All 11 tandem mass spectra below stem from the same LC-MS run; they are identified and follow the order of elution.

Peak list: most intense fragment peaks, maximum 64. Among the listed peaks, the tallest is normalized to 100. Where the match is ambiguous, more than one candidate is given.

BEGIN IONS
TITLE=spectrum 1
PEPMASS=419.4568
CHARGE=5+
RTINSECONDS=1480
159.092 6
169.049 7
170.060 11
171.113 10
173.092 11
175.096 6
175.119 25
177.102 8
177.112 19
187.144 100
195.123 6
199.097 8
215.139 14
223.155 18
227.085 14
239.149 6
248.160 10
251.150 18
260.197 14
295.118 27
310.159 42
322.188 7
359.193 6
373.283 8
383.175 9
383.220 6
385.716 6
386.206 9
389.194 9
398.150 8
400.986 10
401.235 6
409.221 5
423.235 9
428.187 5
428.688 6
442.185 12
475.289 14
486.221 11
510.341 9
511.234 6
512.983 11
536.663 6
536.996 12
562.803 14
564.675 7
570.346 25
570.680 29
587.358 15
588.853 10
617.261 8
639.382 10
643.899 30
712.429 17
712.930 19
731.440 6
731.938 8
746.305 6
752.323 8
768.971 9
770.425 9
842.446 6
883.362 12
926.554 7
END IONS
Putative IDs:
#1 TLGITALHIKLRATGGNKTK, very likely
Modified residues: none
Matched intensity: 38%
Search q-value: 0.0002
Order not fixed by the main ion series: T1-L2, G3-I4, K10-K18, T19-K20
Annotated peaks: a2 (187.14) | y12 2+ (643.90) | y16 3+ 13C (570.68) | y16 3+ (570.35) | y13 2+ 13C (712.93) | y13 2+ (712.43) | y11 2+ (587.36) | y13 3+ (475.29) | b2 (215.14) | y14 3+ (512.98) | y2 (248.16) | int. TALH (423.24) | y14 2+ (768.97) | int. ALH (322.19) | y15 3+ (536.66)

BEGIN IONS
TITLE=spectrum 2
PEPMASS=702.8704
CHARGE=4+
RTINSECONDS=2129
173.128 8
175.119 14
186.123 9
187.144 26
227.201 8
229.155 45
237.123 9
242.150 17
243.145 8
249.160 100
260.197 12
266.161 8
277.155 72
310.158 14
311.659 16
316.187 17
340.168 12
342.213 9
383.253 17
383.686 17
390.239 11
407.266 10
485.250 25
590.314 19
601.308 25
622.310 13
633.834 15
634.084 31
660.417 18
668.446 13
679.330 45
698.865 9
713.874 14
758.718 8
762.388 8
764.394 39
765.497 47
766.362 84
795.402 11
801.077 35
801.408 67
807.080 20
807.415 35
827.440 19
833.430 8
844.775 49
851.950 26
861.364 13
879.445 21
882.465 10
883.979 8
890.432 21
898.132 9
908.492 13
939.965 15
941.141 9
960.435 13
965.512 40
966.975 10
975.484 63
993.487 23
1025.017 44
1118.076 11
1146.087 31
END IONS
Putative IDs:
#1 YLLQGGKVAVVRC(cam)EELNLSGHFYR, near certain
Modified residues: carbamidomethylation on C13
Matched intensity: 64%
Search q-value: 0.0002
Order not fixed by the main ion series: G5-K7, V11-E15, F22-Y23
Annotated peaks: a2 (249.16) | y6 (766.36) | b2 (277.16) | y16 2+ (975.48) | y22 3+ (844.78) | y5 (679.33) | y17 2+ (1025.02) | b17 2+ (965.51) | y20 3+ (764.39) | y21 3+ 13C (807.42) | y22 4+ 13C (634.08) | y20 2+ (1146.09) | b15 2+ (851.95) | y3 (485.25) | y8 (993.49) | y7 (879.45) | y14 2+ (890.43) | y21 3+ (807.08) | int. LQ (242.15) | y6 2+ (383.69) | y4 2+ (311.66) | y22 4+ (633.83) | y15 2+ (939.97) | y1 (175.12) | b16 2+ (908.49) | y4 (622.31) | y5 2+ (340.17) | b3 (390.24) | y16-NH3 2+ (966.98) | y23 3+ (882.47) | int. GK (186.12) | int. GGKV (342.21) | int. GGK (243.15)

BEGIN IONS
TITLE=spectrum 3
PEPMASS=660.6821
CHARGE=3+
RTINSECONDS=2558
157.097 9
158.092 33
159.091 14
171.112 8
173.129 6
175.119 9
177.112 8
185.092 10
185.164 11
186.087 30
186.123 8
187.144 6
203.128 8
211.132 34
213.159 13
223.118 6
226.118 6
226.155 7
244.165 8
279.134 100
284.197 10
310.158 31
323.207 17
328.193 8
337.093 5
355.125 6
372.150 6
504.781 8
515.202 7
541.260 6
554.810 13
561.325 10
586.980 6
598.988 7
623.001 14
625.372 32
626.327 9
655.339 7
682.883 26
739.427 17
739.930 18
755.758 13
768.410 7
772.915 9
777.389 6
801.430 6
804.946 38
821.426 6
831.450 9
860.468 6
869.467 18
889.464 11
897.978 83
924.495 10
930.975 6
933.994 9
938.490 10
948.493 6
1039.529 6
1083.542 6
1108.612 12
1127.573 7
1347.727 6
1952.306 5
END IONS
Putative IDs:
#1 NAGEMIDKLTLTFNRTR, near certain
Modified residues: none
Matched intensity: 42%
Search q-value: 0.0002
Order not fixed by the main ion series: N1-A2, T10-T16
Annotated peaks: y15 2+ (897.98) | y13 2+ (804.95) | a2 (158.09) | y10 2+ (625.37) | b2 (186.09) | y11 2+ (682.88) | y14 2+ (869.47) | y12 2+ 13C (739.93) | y12 2+ (739.43) | y15-NH3 2+ (889.46) | y16-H2O 2+ (924.50) | y9 2+ (561.33) | y1 (175.12) | y8 2+ (504.78) | y15 3+ (598.99) | b4 (372.15) | y14-H2O 2+ (860.47) | b4-NH3 (355.13) | y11-NH3 (1347.73)

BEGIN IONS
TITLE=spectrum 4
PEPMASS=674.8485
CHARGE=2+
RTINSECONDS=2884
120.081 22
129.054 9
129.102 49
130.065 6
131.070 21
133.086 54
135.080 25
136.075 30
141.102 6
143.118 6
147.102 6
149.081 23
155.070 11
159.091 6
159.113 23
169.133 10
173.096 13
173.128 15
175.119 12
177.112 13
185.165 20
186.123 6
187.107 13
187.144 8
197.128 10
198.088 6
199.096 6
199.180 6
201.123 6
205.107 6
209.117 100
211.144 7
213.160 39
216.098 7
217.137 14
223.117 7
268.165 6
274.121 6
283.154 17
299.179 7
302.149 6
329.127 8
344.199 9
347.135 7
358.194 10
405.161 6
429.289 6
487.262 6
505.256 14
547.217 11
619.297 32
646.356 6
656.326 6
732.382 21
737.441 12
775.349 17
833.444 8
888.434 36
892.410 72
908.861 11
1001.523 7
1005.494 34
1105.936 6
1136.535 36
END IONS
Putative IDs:
#1 VLMIC(cam)LGNIC(cam)R, near certain
Modified residues: carbamidomethylation on C5 and carbamidomethylation on C10
Matched intensity: 27%
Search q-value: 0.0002
Order not fixed by the main ion series: V1-L2, G7-C10
Annotated peaks: y7 (892.41) | b2 (213.16) | y9 (1136.54) | y8 (1005.49) | y5 (619.30) | y6 (732.38) | a2 (185.17) | y1 (175.12) | b3 (344.20) | int. MIC(cam) (405.16)

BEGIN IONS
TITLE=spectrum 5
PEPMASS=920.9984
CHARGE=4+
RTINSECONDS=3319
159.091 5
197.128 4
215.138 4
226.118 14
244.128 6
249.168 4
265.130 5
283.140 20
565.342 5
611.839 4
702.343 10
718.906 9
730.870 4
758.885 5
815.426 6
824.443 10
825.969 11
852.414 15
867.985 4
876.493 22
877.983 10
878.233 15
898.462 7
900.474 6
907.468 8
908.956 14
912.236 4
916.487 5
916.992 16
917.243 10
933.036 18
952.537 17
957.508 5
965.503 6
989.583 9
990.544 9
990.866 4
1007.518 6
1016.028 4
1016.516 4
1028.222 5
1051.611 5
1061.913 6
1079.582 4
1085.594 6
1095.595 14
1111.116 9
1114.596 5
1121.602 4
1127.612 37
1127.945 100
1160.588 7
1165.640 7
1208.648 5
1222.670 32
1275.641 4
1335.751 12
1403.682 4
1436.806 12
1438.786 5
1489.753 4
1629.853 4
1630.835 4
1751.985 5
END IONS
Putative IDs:
#1 GDKPTTIVREFTDNELITTLTIGNVKC(cam)VRVYK, very likely
Modified residues: carbamidomethylation on C27
Matched intensity: 70%
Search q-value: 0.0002
Order not fixed by the main ion series: P4-D13, N14-E15, T19-L20, C27-V28, R29-K32
Annotated peaks: y29 3+ 13C (1127.95) | y29 3+ (1127.61) | y10 (1222.67) | y15 2+ (876.49) | b3-H2O (283.14) | y16 2+ (933.04) | y7 (952.54) | b15 2+ (852.41) | y30 4+ 13C (878.23) | b16 2+ (908.96) | y12 (1436.81) | y11 (1335.75) | y14 2+ (825.97) | y30 4+ (877.98) | y6 (824.44) | y12 2+ (718.91) | y19 2+ (1111.12) | y17 2+ (989.58) | y9 (1165.64) | b17 2+ (965.50) | int. DK (244.13) | b18-NH3 2+ (1007.52) | precursor-H2O 4+ (916.49) | y31 3+ (1208.65) | y8 (1051.61) | y4 (565.34) | y15 (1751.99) | y10 2+ (611.84) | b10-H2O (1079.58) | int. TI (215.14) | int. TI-H2O (197.13) | b13 2+ (730.87) | b18 2+ (1016.03) | y15-NH3 2+ (867.99)

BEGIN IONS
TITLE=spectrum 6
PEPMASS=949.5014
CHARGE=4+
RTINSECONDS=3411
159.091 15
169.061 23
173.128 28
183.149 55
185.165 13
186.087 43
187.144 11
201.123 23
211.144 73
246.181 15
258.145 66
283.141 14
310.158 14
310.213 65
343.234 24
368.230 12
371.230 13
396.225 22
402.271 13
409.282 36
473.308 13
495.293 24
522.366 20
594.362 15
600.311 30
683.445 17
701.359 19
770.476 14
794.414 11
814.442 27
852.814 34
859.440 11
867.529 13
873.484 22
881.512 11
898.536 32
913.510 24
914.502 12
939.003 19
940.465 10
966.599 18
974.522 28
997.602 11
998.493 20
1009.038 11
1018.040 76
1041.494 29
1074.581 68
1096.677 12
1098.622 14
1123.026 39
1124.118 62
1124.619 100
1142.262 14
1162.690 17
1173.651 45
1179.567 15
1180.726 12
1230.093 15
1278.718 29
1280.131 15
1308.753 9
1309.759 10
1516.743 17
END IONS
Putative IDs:
#1 SLGLPTKLEKGIVTLYSDYTVC(cam)EEGKVLTPEQAR, very likely
Modified residues: carbamidomethylation on C22
Matched intensity: 25%
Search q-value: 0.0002
Order not fixed by the main ion series: S1-L2, P5-V13, S17-D18, Y19-V21, C22-E24, G25-K26, P30-R34
Annotated peaks: b3 (258.15) | y19 2+ (1123.03) | y5 (600.31) | y18 2+ (1041.49) | a2 (173.13) | y7 (814.44) | a4 (343.23) | y8 (913.51) | b2 (201.12) | y6 (701.36) | y13 (1516.74) | y21 2+ (1230.09) | y20 2+ (1179.57) | y30 3+ (1142.26) | y10 (1098.62) | b4 (371.23) | y16 2+ (940.47)

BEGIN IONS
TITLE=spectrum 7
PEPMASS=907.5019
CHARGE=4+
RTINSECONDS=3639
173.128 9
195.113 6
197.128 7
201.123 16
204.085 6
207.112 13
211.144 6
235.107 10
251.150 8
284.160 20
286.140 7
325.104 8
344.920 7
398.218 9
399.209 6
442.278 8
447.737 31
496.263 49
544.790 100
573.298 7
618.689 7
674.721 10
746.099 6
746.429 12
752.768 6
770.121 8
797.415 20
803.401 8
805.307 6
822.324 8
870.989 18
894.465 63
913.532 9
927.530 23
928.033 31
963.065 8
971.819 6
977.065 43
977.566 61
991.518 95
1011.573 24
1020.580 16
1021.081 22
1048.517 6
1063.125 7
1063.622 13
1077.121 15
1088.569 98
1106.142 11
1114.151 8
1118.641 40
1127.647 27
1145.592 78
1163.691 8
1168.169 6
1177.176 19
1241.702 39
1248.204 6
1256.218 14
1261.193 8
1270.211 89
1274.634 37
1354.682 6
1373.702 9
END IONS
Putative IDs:
#1 EEKRVLGFVLLRGENIVSLTVEGPPPPEEGLPR, very likely
Modified residues: none
Matched intensity: 82%
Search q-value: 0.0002
Order not fixed by the main ion series: E1-N15, P27-E29, G30-R33
Annotated peaks: y10 2+ (544.79) | y10 (1088.57) | y9 (991.52) | b23 2+ (1270.21) | y11 (1145.59) | y8 (894.47) | b17 2+ 13C (977.57) | y9 2+ (496.26) | b17 2+ (977.07) | b20-H2O 2+ (1118.64) | b22 2+ (1241.70) | y12 (1274.63) | y8 2+ (447.74) | b16 2+ 13C (928.03) | b20 2+ (1127.65) | b18-H2O 2+ (1011.57) | b16 2+ (927.53) | b18 2+ 13C (1021.08) | y7 (797.42) | b21 2+ (1177.18) | b15 2+ (870.99) | int. SL (201.12) | b18 2+ (1020.58) | b19 2+ (1077.12) | int. SL-CO (173.13) | b7-NH3 2+ (398.22) | y13 (1373.70) | y4 (442.28) | int. VEG (286.14) | b16 3+ (618.69) | y11 2+ (573.30) | int. PP (195.11) | int. LP (211.14) | y7 2+ (399.21) | b21-H2O 2+ (1168.17)

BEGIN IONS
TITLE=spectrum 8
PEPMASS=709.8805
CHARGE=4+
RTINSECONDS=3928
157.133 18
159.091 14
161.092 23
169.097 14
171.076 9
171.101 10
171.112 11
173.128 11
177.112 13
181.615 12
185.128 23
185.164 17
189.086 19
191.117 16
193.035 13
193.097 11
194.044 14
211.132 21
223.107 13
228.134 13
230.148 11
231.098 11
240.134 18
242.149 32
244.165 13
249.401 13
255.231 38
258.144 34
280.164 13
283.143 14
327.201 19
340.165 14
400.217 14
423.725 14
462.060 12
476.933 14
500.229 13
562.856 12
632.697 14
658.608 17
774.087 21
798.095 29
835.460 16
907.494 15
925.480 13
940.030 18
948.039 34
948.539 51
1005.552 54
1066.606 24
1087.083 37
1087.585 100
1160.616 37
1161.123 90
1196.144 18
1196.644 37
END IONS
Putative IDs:
#1 TSSGLAFYDWETLQLVRRIEVQPK, very likely
Modified residues: none
Matched intensity: 46%
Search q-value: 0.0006
Order not fixed by the main ion series: T1-S2, S3-G4, W10-L15, V16-Q22, P23-K24
Annotated peaks: y18 2+ 13C (1161.12) | y16 2+ (1005.55) | y15 2+ 13C (948.54) | y18 2+ (1160.62) | y17 2+ (1087.08) | y19 2+ 13C (1196.64) | int. SGL (258.14) | y15 2+ (948.04) | int. GLA (242.15) | a2 (161.09) | y18 3+ (774.09) | b2 (189.09) | y19 2+ (1196.14) | int. SGL-H2O (240.13) | y20 3+ (835.46) | W immonium (159.09) | y2 (244.17) | y9 2+ (562.86) | b2-H2O (171.08)

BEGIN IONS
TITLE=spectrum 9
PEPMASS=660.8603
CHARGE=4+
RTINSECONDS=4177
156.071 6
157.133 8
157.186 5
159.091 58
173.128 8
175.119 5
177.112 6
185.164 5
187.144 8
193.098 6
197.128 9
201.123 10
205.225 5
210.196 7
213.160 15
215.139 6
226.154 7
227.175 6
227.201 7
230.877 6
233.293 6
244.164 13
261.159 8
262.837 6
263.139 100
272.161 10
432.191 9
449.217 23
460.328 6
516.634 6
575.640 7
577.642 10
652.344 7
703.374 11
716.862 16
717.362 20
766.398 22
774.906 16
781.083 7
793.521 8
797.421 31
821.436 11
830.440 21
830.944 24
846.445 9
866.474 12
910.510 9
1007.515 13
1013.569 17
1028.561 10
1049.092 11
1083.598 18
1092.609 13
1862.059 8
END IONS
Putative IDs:
#1 GGIRFSLDVSRDEVKALSALMTFK, very likely
Modified residues: none
Matched intensity: 29%
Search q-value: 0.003
Order not fixed by the main ion series: G1-D8, V9-D12, S18-K24
Annotated peaks: y7 (797.42) | b15 2+ 13C (830.94) | b14 2+ (766.40) | b15 2+ (830.44) | b13 2+ 13C (717.36) | b13 2+ (716.86) | y10-NH3 (1092.61) | b15-H2O 2+ (821.44) | int. ALS (272.16) | b16 3+ (577.64) | b8 (846.45) | y8 (910.51) | b12 2+ (652.34)

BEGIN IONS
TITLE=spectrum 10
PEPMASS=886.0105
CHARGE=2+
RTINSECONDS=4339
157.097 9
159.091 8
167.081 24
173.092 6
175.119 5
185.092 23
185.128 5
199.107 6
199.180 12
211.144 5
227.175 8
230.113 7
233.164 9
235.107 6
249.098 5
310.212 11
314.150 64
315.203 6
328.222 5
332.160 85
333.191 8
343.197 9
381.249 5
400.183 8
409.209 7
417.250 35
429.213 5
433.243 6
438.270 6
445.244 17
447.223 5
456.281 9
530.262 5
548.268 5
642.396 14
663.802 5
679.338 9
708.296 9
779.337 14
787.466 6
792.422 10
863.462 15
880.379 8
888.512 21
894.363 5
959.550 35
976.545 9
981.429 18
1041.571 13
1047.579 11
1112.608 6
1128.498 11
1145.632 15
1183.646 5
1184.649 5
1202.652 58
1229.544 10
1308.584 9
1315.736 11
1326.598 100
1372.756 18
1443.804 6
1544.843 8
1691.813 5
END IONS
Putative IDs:
#1 LITAGLGWATAEVILSR, near certain
Modified residues: none
Matched intensity: 29%
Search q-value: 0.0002
Order not fixed by the main ion series: A11-S16
Annotated peaks: y11 (1202.65) | y9 (959.55) | y8 (888.51) | y13 (1372.76) | y10 (1145.63) | a2 (199.18) | y12 (1315.74) | b3-H2O (310.21) | b5 (456.28) | int. ITAG (343.20) | b2 (227.18) | y15 (1544.84) | W immonium (159.09) | int. TAG (230.11) | y14 (1443.80) | b5-H2O (438.27) | y7 (787.47) | y1 (175.12) | b3 (328.22) | b4-H2O (381.25)

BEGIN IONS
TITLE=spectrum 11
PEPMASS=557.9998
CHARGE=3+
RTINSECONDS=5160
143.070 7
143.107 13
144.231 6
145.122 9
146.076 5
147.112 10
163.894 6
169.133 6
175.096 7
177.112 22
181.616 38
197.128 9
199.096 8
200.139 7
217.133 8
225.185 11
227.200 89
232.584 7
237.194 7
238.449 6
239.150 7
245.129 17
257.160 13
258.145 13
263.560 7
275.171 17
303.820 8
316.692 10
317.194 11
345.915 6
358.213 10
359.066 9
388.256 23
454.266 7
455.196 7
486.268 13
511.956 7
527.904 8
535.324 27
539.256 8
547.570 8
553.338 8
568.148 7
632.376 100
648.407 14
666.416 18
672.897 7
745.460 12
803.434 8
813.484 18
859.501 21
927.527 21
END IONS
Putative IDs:
#1 VPVLGSLFNLPFIQK, near certain
Modified residues: none
Matched intensity: 53%
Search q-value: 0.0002
Order not fixed by the main ion series: V1-P2, V3-S6
Annotated peaks: y5 (632.38) | y4 (535.32) | y3 (388.26) | b9 (927.53) | y7 (859.50) | b7 (666.42) | b8 (813.48) | y2 (275.17) | int. PF (245.13) | b7-H2O (648.41) | int. PFIQ (486.27) | y2-H2O (257.16) | y2-NH3 (258.15) | y6 (745.46) | y1 (147.11) | int. LPF (358.21) | y5 2+ (316.69) | b2 (197.13) | int. PF-CO (217.13) | b6 (553.34) | int. PVLGS (454.27) | a2 (169.13)

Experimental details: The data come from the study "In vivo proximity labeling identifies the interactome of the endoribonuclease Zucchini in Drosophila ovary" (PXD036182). Sample: Drosophila melanogaster. The sample: material: ovary; extract: streptavidin-enriched biotinylated peptides. Digest: trypsin. How were the spectra acquired? On Orbitrap Eclipse, using HCD.